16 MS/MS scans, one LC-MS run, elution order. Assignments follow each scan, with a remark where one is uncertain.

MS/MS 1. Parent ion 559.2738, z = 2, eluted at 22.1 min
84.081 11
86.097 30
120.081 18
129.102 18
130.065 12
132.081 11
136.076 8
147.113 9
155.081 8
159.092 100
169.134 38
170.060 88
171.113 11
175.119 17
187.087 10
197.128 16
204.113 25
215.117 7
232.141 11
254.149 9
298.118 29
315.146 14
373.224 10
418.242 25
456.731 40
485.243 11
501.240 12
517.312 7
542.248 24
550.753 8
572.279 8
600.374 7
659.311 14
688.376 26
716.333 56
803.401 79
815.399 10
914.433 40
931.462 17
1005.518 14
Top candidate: FGPVGSAGGPDR selected as M+1 [0.99]
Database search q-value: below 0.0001
Order not fixed by the main ion series: G8-D11
Ion assignments:
ion	m/z
F immonium	120.081
y1	175.119
b2-H2O	187.087
internal GPV	254.149
y10 2+	456.731
y11 2+	485.243
y5	501.240
y6	572.279
y7	659.311
y8	716.333
y9	815.399

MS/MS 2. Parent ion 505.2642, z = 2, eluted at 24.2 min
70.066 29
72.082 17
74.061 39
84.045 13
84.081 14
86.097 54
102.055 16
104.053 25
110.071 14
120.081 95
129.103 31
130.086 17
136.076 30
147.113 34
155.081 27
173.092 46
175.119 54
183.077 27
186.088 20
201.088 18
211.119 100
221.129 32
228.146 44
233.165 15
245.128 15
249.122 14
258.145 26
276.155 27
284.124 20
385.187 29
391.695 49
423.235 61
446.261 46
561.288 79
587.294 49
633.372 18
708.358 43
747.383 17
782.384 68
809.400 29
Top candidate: no reliable match

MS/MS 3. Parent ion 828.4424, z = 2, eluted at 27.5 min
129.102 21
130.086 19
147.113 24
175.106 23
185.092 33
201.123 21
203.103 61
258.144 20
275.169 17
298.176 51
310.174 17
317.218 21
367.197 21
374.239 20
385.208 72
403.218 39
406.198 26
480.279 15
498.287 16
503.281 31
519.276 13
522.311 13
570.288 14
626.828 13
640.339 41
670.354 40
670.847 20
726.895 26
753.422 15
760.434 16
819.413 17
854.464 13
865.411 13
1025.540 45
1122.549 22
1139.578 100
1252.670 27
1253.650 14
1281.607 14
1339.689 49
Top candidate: TTISINGNTLHEVQK selected as M+1 [0.99]
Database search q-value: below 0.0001
Order not fixed by the main ion series: G7-N8
Ion assignments:
ion	m/z
y1-H2O	129.102
y1-NH3	130.086
y1	147.113
a2	175.106
b2-H2O	185.092
internal IS	201.123
b2	203.103
y2-NH3	258.144
y2	275.169
b3-H2O	298.176
y3	374.239
b4-H2O	385.208
b4	403.218
b5-H2O	498.287
y4	503.281
y10 2+	570.288
y11 2+	626.828
y5	640.339
y12 2+	670.354
y13 2+	726.895
y6	753.422
precursor-NH3 2+	819.413
y7	854.464
y9	1025.540
y10-NH3	1122.549
y10	1139.578
y11	1252.670
y12	1339.689

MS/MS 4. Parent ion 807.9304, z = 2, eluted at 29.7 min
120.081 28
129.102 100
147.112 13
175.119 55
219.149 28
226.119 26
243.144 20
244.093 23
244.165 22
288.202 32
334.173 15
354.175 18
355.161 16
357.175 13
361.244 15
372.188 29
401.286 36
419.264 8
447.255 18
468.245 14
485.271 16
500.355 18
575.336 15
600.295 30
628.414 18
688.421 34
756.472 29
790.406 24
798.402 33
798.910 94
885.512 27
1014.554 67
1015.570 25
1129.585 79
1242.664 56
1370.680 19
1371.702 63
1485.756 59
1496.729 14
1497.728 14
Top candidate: KNELDEEQQVILR selected as M+1 [0.99]
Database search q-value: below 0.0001
Order not fixed by the main ion series: none
Ion assignments:
ion	m/z
y1	175.119
b2-NH3	226.119
b2	243.144
internal NE	244.093
y2	288.202
b3-H2O	354.175
b3-NH3	355.161
internal NEL	357.175
b3	372.188
y3	401.286
b4-NH3	468.245
b4	485.271
y4	500.355
b5	600.295
y5	628.414
y6	756.472
precursor-NH3 2+	798.910
y7	885.512
y8	1014.554
y9	1129.585
y10	1242.664
y11	1371.702
y12	1485.756

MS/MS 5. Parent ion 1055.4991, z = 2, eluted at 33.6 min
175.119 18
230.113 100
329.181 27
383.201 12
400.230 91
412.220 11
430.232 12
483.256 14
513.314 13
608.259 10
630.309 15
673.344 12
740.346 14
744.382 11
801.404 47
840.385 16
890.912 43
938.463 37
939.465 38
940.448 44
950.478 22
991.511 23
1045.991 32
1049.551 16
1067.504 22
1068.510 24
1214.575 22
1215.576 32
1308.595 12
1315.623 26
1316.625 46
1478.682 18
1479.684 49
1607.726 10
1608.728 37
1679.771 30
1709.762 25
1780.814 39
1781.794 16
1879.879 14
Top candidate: TQVTAEYTFEHGAC[Carbamidomethyl]IPQR selected as M+2 [0.99]
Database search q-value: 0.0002
Order not fixed by the main ion series: T1-Q2, P16-Q17
Ion assignments:
ion	m/z
y1	175.119
b2	230.113
b3	329.181
y3-NH3	383.201
y3	400.230
b4-H2O	412.220
b4	430.232
b5-H2O	483.256
y4	513.314
b6	630.309
y5	673.344
y6	744.382
y7	801.404
y8	938.463
y8 isotope	939.465
precursor-NH3 2+	1045.991
y9	1067.504
y9 isotope	1068.510
y10	1214.575
y10 isotope	1215.576
y11	1315.623
y11 isotope	1316.625
y12	1478.682
y12 isotope	1479.684
y13	1607.726
y13 isotope	1608.728

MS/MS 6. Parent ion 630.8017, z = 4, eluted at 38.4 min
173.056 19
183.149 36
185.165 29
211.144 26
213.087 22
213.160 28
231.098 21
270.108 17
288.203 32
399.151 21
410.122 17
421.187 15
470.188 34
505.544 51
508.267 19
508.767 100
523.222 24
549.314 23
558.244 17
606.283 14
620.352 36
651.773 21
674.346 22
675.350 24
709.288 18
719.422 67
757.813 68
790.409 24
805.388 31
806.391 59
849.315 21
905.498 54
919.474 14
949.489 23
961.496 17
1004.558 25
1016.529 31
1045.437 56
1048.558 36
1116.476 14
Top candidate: AVAVHAAVWVPDGEAPVC[Carbamidomethyl]MHC[Carbamidomethyl]NK selected as M+2 [0.99]
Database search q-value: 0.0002
Order not fixed by the main ion series: A1-A6, G13-E14, P16-V17, C18-M19, C21-K23
Ion assignments:
ion	m/z
internal DG	173.056
internal PD	213.087
internal PDG	270.108
internal PDGE	399.151
y3	421.187
internal PDGEA	470.188
y13 3+	505.544
y8 2+	523.222
b6	549.314
y4	558.244
b7	620.352
y11 2+	651.773
y12 2+	709.288
b8	719.422
y13 2+	757.813
y6	849.315
b9	905.498
b10	1004.558
y8	1045.437
y9	1116.476

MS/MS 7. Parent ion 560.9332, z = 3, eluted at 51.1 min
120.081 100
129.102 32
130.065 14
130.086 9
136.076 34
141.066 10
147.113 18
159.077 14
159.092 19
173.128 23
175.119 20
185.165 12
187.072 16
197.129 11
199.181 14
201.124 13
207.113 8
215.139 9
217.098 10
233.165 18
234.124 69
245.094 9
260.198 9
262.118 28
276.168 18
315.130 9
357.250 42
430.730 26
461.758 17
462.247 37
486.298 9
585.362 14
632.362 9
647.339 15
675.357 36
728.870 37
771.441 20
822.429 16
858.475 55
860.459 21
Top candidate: GEQGEINEFNVWTR selected as M+2 [0.98]
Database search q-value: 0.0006
Order not fixed by the main ion series: G1-E2, G4-E8, N10-V11
Ion assignments:
ion	m/z
F immonium	120.081
a2	159.077
W immonium	159.092
y1	175.119
b2	187.072
y2	276.168
b3	315.130
y3	462.247
y5	675.357
y6	822.429

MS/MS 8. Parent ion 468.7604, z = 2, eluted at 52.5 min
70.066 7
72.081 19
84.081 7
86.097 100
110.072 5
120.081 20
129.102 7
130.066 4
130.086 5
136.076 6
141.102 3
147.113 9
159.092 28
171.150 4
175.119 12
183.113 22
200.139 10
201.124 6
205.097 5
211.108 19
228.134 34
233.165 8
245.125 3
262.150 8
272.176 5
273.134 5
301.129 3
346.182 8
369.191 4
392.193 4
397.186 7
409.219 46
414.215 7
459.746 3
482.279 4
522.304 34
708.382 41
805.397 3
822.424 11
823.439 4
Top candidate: LNWLFSR selected as M+1 [0.99]
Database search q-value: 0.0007
Order not fixed by the main ion series: none
Ion assignments:
ion	m/z
L/I immonium	86.097
F immonium	120.081
W immonium	159.092
y1	175.119
a2	200.139
b2-NH3	211.108
b2	228.134
y2-NH3	245.125
y2	262.150
internal NW-CO	273.134
internal NW	301.129
y5-NH3 2+	346.182
y3-NH3	392.193
b3-NH3	397.186
y3	409.219
b3	414.215
precursor-NH3 2+	459.746
y4	522.304
y5	708.382
y6-NH3	805.397
y6	822.424

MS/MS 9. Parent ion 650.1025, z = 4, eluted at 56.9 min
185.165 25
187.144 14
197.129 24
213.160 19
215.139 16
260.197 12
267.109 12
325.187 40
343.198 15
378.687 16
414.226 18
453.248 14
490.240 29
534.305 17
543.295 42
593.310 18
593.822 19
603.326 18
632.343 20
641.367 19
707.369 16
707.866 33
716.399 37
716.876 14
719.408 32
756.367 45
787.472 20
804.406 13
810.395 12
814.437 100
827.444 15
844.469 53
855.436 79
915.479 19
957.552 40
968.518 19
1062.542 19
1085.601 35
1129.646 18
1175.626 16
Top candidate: ILPTGYANQINEAGVNYYKNLIK selected as M+1 [0.45]; or another sequence or form [0.55]
Ion assignments:
ion	m/z
y3 2+	187.144
y2	260.197
y21 4+	593.310
b7	716.399

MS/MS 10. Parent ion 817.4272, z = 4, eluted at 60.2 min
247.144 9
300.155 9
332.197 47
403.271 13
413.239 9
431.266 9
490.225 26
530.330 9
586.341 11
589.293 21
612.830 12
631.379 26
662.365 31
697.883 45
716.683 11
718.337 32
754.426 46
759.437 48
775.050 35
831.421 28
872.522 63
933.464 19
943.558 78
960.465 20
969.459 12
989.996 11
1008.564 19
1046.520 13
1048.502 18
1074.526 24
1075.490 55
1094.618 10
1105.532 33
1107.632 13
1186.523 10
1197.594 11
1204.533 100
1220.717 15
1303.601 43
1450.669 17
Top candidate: KAC[Carbamidomethyl]EARPGLQLVAIENDDDNLAIQTELIR selected as M+1 [0.90]
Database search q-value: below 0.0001
Order not fixed by the main ion series: K1-L11, E15-D19, E26-R29
Ion assignments:
ion	m/z
internal VAIE	413.239
y4	530.330
b11 2+	612.830
y5	631.379
b12 2+	662.365
b13 2+	697.883
b14 2+	754.426
y6	759.437
b21 3+	775.050
y7	872.522
y8	943.558
b19 2+	1048.502
b20 2+	1105.532
b22 2+	1197.594

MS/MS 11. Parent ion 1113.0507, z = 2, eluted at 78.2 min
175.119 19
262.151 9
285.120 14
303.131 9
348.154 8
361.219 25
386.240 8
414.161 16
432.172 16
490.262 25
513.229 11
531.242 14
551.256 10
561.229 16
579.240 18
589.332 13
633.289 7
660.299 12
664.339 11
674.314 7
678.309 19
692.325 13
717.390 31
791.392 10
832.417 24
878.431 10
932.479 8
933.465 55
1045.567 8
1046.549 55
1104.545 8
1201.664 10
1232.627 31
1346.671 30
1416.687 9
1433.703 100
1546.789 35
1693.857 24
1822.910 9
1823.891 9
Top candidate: VSGSAEFISNWLTDQVESVR selected as M+1 [0.99]
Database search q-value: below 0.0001
Order not fixed by the main ion series: V1-A5, S18-V19
Ion assignments:
ion	m/z
y1	175.119
internal SGSA	303.131
internal AEF	348.154
y3	361.219
y4	490.262
b6-H2O	513.229
b6	531.242
y5	589.332
b7-H2O	660.299
b7	678.309
y6	717.390
b8	791.392
y7	832.417
b9	878.431
y8	933.465
y9	1046.549
y10	1232.627
y11	1346.671
y12-NH3	1416.687
y12	1433.703
y13	1546.789
y14	1693.857
y15	1822.910

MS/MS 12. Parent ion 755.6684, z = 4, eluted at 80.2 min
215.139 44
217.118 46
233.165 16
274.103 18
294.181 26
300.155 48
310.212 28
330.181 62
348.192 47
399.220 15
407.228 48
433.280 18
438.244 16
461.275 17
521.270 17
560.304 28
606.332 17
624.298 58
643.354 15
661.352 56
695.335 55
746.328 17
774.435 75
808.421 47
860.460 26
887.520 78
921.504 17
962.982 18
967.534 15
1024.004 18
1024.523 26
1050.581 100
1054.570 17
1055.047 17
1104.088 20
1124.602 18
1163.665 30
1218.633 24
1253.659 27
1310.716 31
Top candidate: VAEVATQLFITNDKPNIAGLILAGSADFK selected as M+3 [0.85]; or another sequence or form [0.15]
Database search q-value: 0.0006
Order not fixed by the main ion series: V1-E3, A5-L20, G24-D27, F28-K29
Ion assignments:
ion	m/z
internal SAD	274.103
y2	294.181
b3	300.155
b4	399.220
y6	624.298
y7	695.335
y8	808.421
y9	921.504

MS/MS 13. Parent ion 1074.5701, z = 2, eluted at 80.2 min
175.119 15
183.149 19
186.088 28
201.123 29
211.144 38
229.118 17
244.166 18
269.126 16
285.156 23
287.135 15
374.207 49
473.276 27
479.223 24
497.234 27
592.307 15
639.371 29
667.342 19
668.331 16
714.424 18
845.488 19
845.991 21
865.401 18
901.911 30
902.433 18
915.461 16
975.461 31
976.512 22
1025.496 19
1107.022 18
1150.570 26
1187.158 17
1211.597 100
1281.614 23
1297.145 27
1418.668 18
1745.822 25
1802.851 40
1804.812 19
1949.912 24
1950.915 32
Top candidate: VIEYYVNYFQIPYPLPK selected as M+2 [0.45]; or LSNPQIAGPAIPYSRDYKR selected as M+2 [0.10]; or another sequence or form [0.45]
Another sequence also explains some of the peaks.
Ion assignments (top candidate):
ion	m/z
y2	244.166
b5	668.331
y6	714.424

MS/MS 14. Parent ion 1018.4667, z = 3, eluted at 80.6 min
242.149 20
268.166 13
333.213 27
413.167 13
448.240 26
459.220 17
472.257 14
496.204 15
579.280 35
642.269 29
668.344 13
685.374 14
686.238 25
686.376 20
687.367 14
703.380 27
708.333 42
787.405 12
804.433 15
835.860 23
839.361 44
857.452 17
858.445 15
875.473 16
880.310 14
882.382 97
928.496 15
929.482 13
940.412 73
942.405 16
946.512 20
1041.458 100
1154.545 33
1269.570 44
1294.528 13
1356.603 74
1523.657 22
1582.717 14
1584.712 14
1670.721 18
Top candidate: GLATFNVTAAGEGYDDLSDLTTMEMDSVK selected as M+2 [0.99]
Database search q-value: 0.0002
Order not fixed by the main ion series: G1-A3, T4-V7, G11-D15, S27-K29
Ion assignments:
ion	m/z
b3	242.149
y3	333.213
y4	448.240
b5-H2O	472.257
y5	579.280
b7-H2O	685.374
b7-H2O isotope	686.376
b7	703.380
y6	708.333
b8-NH3	787.405
b8	804.433
y7	839.361
b9-H2O	857.452
b9-NH3	858.445
b9	875.473
b10-H2O	928.496
b10-NH3	929.482
y8	940.412
b10	946.512
y9	1041.458
y10	1154.545
y11	1269.570
y12	1356.603
b16	1582.717
y14	1584.712

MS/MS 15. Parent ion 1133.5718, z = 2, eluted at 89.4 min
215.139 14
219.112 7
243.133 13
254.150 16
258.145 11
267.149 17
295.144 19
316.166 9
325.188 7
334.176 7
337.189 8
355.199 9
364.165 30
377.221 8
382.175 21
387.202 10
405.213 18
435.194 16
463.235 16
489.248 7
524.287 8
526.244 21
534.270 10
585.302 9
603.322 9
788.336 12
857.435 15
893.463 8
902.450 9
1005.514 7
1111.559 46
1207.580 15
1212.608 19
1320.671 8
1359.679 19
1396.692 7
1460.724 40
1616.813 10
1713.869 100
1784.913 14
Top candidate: FFSVAPGVTFTPLIFDMYGR selected as M+1 [0.99]
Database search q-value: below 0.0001
Order not fixed by the main ion series: G7-V8, P12-I14, F15-D16, M17-R20
Ion assignments:
ion	m/z
internal PGV	254.150
internal SVA	258.145
a2	267.149
b2	295.144
internal FSV-H2O	316.166
internal VAPG	325.188
internal FSV	334.176
internal SVAP	355.199
b3-H2O	364.165
b3	382.175
internal FSVA	405.213
b4-H2O	463.235
y4	526.244
b5-H2O	534.270
y6	788.336
y15 2+	857.435
y9	1111.559
y10	1212.608
y11	1359.679
y12	1460.724
y14	1616.813
y15	1713.869
y16	1784.913

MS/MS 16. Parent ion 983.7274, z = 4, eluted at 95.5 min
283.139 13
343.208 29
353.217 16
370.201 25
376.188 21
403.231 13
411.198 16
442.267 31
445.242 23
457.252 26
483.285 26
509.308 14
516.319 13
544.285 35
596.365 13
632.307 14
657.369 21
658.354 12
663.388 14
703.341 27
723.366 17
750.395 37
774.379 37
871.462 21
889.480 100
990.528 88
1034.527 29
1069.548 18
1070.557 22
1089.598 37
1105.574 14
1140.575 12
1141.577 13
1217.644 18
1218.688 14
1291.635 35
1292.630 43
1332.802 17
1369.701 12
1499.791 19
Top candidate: DFIQQAASQFEENFATFLASADPNAQVTPEFIQQK selected as M+1 [0.85]; or another sequence or form [0.15]
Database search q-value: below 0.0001
Order not fixed by the main ion series: D1-I3, S8-D22, P23-A25, P29-E30, Q33-K35
Ion assignments:
ion	m/z
internal PNA	283.139
b3	376.188
y3	403.231
internal PNAQ	411.198
y7 2+	445.242
y4	516.319
b5	632.307
y5	663.388
b6	703.341
y13 2+	750.395
b7	774.379
y7-H2O	871.462
y7	889.480
y8	990.528
y9	1089.598
y10	1217.644
y13	1499.791

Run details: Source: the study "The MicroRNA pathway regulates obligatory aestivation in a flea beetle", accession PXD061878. Sample species: Psylliodes chrysocephalus. Experimental condition: material: whole body, adult females (pool of 4). Cleaved with trypsin. Note that the data were acquired on Q Exactive with HCD fragmentation.